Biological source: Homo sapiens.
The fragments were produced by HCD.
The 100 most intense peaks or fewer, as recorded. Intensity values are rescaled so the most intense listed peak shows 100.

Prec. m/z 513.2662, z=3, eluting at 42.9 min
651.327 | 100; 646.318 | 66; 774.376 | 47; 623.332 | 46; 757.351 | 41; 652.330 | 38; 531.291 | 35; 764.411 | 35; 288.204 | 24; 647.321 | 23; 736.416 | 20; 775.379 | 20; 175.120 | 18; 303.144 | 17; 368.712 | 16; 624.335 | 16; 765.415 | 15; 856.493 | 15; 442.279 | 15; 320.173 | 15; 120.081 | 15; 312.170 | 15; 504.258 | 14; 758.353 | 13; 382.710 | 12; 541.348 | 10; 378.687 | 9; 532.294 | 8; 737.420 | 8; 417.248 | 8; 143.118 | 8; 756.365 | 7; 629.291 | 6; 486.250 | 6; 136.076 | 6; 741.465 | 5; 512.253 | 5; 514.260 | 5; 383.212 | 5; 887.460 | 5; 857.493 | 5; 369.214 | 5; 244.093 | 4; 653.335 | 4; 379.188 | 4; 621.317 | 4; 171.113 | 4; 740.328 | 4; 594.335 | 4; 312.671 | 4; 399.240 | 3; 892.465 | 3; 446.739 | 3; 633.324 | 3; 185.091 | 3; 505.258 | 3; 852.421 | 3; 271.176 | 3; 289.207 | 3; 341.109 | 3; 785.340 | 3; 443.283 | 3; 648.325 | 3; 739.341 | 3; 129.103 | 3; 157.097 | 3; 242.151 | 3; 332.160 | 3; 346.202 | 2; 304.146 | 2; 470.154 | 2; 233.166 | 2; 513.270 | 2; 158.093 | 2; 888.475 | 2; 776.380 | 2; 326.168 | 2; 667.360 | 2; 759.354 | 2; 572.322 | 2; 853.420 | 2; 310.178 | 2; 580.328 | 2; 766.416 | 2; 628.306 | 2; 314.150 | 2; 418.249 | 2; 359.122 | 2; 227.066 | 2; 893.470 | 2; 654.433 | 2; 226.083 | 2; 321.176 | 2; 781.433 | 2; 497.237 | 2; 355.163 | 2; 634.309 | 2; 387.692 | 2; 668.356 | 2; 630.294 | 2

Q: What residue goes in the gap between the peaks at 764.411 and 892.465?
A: They sit 128.054 apart, and that matches glutamine (Q) (residue mass 128.059).

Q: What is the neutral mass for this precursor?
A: 1536.777 Da [(m/z − 1.00728) × 3].

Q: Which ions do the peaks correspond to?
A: 120.081 [Imm-F], 136.076 [Imm-Y], 157.097 [internal PS-CO], 158.093 [y1-NH3], 175.120 [y1], 185.091 [internal PS], 242.151 [internal LQ], 244.093 [internal QD], 271.176 [y2-NH3], 288.204 [y2], 289.207 [y2+i], 303.144 [b2-NH3], 304.146 [b2-NH3+i], 314.150 [internal PSF-H2O], 320.173 [b2], 321.176 [b2+i], 326.168 [b5^2], 332.160 [internal PSF], 341.109 [internal DNE-H2O], 359.122 [internal DNE], 378.687 [y6-H2O^2], 379.188 [y6-H2O^2+i], 382.710 [b6^2], 383.212 [b6^2+i], 387.692 [y6^2], 399.240 [y3-H2O], 417.248 [y3], 418.249 [y3+i], 446.739 [b7^2], 486.250 [b4-H2O], 504.258 [b4], 505.258 [b4+i], 531.291 [y4], 532.294 [y4+i], 623.332 [a5], 624.335 [a5+i], 628.306 [y5-H2O], 629.291 [y5-NH3], 630.294 [y5-NH3+i], 646.318 [y5], 647.321 [y5+i], 648.325 [y5+2i], 651.327 [b5], 652.330 [b5+i], 653.335 [b5+2i], 736.416 [a6], 737.420 [a6+i], 756.365 [y6-H2O], 757.351 [y6-NH3], 758.353 [y6-NH3+i], 759.354 [y6-NH3+2i], 764.411 [b6], 765.415 [b6+i], 766.416 [b6+2i], 774.376 [y6], 775.379 [y6+i], 776.380 [y6+2i], 887.460 [y7], 892.465 [b7], 893.470 [b7+i]

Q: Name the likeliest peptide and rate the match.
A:
1. YRPSFLQDNELR: 0.99

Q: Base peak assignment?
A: The peak at m/z 651.327 belongs to b5, i.e. the first 5 residues (YRPSF), charge 1+.

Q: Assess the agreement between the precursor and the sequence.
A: Calculated m/z: 513.2634; error: +5.4 ppm.

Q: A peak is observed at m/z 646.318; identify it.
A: The m/z 646.318 peak is y5, meaning the last 5 residues (DNELR), charge 1+.

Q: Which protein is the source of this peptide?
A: Basic helix-loop-helix ARNT-like protein 2 (BMAL2, Q8WYA1), residues 172 to 183.